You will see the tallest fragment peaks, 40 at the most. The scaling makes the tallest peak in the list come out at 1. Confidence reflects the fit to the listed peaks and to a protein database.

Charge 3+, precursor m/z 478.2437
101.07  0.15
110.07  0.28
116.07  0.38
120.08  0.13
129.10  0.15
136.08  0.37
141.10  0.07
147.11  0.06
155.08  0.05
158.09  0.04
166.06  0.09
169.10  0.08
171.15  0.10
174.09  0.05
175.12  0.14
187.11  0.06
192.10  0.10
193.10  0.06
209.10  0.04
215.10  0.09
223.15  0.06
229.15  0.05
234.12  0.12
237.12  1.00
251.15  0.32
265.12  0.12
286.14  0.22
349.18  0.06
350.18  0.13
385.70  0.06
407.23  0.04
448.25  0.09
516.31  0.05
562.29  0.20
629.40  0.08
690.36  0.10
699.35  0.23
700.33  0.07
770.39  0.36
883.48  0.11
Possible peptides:
- TYAAE(me)IAHNVSSR (0.85)
Calculated mass: 1431.7106 Da
Mass error: -1.0 ppm
Bonds covered: 8 of 12
Peak annotations:
y1	175.12
y3	349.18
y4	448.25
y5	562.29
y6	699.35
y6 2+	350.18
y7	770.39
y7 2+	385.70
y8	883.48
b2	265.12
y1-NH3	158.09
a2	237.12
internal VS-H2O	169.10
internal VS	187.11
internal AH	209.10
internal AE(me)	215.10
internal AAE(me)	286.14
immonium H	110.07
immonium Y	136.08

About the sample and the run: Taxonomy: Neurospora crassa. Recorded for this sample: strain: FGSC 2489; genotype: wild type; medium: Vogel's salts, pre-grown on 2% sucrose; treatment: glucomannodextrins; dose: 2 mM; time: 2 minute. Proteins were digested with trypsin. Spectra were acquired on Q Exactive.